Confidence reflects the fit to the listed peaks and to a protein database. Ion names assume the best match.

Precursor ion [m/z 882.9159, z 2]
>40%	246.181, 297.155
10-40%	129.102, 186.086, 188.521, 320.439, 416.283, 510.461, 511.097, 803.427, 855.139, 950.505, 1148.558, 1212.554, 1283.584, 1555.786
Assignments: 246.181 -> y2, 416.283 -> y4, 803.427 -> y8, 950.505 -> y9, 1212.554 -> y11, 1283.584 -> y12, 186.086 -> b2, 129.102 -> y1-H2O, 1148.558 -> y11-CH4SO, 297.155 -> PAQ internal
Top hit: ANPAQADM[+15.9949]FGNTDAVVK (confidence 0.90)
Monoisotopic mass: 1763.8148 Da | Precursor error: +1.4 ppm | Share of listed intensity explained: 71% | Backbone bonds with an ion: 7 of 16 | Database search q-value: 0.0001 | Protein: Coatomer subunit alpha (ASPBRDRAFT_196184, A0A1L9UK38) | Location: 192-208 | Order not shown by the fragments: A1-N2, P3-Q5, D7-M8, G10-D13, A14-V15, V16-K17

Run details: The sample derives from Aspergillus brasiliensis CBS 101740. Experimental condition: strain: CBS 101740; material: conidia; treatment: untreated control; dose: 0 J/cm2. The proteins had been digested by trypsin. The mass spectrometer used for acquisition was Q Exactive HF.